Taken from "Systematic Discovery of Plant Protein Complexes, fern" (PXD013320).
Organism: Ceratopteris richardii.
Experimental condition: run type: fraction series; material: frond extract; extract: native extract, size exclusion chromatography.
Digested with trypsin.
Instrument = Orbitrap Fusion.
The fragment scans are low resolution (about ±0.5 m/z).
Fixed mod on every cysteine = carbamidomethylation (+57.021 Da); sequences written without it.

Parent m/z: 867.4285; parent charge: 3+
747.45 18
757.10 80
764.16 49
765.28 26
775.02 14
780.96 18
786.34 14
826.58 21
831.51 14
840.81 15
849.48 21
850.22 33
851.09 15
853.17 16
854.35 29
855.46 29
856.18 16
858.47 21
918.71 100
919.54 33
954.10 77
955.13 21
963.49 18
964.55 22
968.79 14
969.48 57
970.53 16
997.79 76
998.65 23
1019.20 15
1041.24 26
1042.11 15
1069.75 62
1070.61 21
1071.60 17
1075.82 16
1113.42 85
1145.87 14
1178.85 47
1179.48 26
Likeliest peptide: LMMSGSSALPLPVMSEWEALTGHR - 90%
Mods: none
Precursor error: +1.5 ppm
Intensity explained: 50%
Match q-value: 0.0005
Source protein: Malonate--CoA ligase (KP509_31G052400, A0A8T2R074)
Organism: Ceratopteris richardii
Residues whose order the peaks leave open: L1-M2, L9-L11, P12-E16, W17-R24
Explained peaks: y13++ 757.10, y16++ 918.71, y17++ 954.10, y8 969.48, y8 isotope 970.53, y18++ 997.79, y19++ 1041.24, y20++ 1069.75, y21++ 1113.42, y22++ 1178.85